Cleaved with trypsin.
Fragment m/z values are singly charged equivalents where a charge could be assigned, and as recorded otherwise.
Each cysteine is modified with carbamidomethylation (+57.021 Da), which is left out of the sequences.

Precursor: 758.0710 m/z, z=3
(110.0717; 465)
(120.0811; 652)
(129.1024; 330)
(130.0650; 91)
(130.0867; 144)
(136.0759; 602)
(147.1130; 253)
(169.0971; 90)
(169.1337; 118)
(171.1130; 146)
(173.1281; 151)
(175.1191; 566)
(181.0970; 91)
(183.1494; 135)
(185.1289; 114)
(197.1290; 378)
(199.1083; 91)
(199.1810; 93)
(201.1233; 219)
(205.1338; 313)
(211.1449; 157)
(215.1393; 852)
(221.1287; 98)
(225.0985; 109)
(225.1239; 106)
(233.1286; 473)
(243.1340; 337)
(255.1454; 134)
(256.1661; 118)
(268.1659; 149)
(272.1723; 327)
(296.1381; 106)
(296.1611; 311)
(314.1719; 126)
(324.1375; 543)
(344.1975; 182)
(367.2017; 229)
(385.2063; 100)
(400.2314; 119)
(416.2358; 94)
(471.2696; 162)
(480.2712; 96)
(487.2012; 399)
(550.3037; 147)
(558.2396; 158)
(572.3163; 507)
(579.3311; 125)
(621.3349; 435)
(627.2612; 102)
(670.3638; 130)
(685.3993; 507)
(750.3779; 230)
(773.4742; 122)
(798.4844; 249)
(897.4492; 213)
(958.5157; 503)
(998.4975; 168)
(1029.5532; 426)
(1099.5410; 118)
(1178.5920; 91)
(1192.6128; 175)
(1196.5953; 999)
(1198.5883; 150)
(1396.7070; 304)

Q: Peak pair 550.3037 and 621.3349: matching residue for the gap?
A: The step is 71.0312; alanine (A) has residue mass 71.0371 and matches it.

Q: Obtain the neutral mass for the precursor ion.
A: Neutral mass: 2271.191 Da; formula: (m/z − 1.00728) × 3.

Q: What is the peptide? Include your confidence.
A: ELAALVAAHSLPTTFEAFVER (99%)

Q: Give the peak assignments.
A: [(110.0717, "H immonium"), (120.0811, "F immonium"), (175.1191, "y1"), (215.1393, "a2"), (225.1239, "b2-H2O"), (243.1340, "b2"), (256.1661, "internal-LAA"), (296.1381, "internal-AHS"), (296.1611, "b3-H2O"), (314.1719, "b3"), (367.2017, "b4-H2O"), (385.2063, "b4"), (550.3037, "y4"), (621.3349, "y5"), (750.3779, "y6"), (897.4492, "y7"), (998.4975, "y8"), (1099.5410, "y9"), (1178.5920, "y10-H2O"), (1196.5953, "y10"), (1396.7070, "y12")]

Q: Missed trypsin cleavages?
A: It has none.

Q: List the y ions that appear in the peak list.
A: y1, y4, y5, y6, y7, y8, y9, y10 and y12.